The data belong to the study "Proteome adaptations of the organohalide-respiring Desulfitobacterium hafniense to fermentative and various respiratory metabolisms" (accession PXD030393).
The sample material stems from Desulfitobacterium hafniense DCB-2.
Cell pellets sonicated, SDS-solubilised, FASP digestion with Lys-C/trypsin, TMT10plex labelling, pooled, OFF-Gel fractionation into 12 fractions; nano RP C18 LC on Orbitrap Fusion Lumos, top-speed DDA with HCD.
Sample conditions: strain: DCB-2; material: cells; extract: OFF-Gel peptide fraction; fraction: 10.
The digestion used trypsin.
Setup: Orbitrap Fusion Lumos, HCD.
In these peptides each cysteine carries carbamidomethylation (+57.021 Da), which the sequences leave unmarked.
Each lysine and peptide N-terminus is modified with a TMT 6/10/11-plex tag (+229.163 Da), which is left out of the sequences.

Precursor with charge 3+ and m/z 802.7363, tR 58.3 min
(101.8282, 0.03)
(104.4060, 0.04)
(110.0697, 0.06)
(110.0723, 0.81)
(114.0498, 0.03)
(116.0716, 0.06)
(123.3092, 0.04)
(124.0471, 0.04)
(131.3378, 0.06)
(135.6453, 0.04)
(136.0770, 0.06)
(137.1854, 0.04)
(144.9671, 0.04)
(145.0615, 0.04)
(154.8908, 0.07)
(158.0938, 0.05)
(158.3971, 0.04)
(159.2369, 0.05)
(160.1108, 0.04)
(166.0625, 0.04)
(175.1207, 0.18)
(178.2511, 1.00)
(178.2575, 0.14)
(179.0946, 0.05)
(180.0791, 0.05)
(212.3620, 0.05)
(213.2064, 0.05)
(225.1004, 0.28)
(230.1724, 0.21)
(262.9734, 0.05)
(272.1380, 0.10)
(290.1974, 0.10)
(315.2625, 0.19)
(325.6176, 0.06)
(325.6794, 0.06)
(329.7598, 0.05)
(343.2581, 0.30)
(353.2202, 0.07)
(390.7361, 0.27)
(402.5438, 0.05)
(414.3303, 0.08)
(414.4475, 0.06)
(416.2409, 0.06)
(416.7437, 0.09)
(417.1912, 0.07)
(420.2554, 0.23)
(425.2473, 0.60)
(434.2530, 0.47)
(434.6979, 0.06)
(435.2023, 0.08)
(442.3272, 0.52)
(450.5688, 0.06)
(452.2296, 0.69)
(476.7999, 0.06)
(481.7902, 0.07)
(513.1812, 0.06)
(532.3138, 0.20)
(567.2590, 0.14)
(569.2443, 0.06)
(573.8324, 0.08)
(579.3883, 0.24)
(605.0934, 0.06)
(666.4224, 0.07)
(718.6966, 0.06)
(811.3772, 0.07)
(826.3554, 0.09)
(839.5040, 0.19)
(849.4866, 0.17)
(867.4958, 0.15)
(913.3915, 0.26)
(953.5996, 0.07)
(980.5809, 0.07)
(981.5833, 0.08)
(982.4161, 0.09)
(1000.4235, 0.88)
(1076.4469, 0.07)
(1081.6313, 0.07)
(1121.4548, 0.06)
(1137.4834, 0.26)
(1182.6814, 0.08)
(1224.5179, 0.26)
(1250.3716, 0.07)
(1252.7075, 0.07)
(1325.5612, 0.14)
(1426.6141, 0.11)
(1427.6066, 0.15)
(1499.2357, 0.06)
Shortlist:
1) LVHSGGSITTSHSSCVDYNR, probability 0.99
Modified residues: only the fixed ones | Chemical formula: C97[13C]4H161N30[15N]O35S | Matched intensity: 70% | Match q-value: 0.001 | Species: Desulfitobacterium hafniense | Residues the ladder does not order: C15-V16, Y18-N19
Fragment assignments: {"imm H": 110.0723, "imm Y": 136.0770, "int. SG": 145.0615, "y1-NH3": 158.0938, "y1": 175.1207, "int. HS": 225.1004, "cleaved tag": 230.1724, "y2-NH3": 272.1380, "b3++": 290.1974, "a1": 315.2625, "b1": 343.2581, "b5-H2O++": 353.2202, "b6++": 390.7361, "a2": 414.3303, "b7-H2O++": 425.2473, "b7++": 434.2530, "y3-NH3": 435.2023, "b2": 442.3272, "y3": 452.2296, "b8-H2O++": 481.7902, "b9-H2O++": 532.3138, "y4": 567.2590, "y9++": 569.2443, "b3": 579.3883, "b4": 666.4224, "y6": 826.3554, "a7": 839.5040, "b7-H2O": 849.4866, "b7": 867.4958, "y7": 913.3915, "b8": 980.5809, "y8-H2O": 982.4161, "y8": 1000.4235, "b9": 1081.6313, "y9": 1137.4834, "b10": 1182.6814, "y10": 1224.5179, "y11": 1325.5612, "y12": 1426.6141, "y12 M+1": 1427.6066}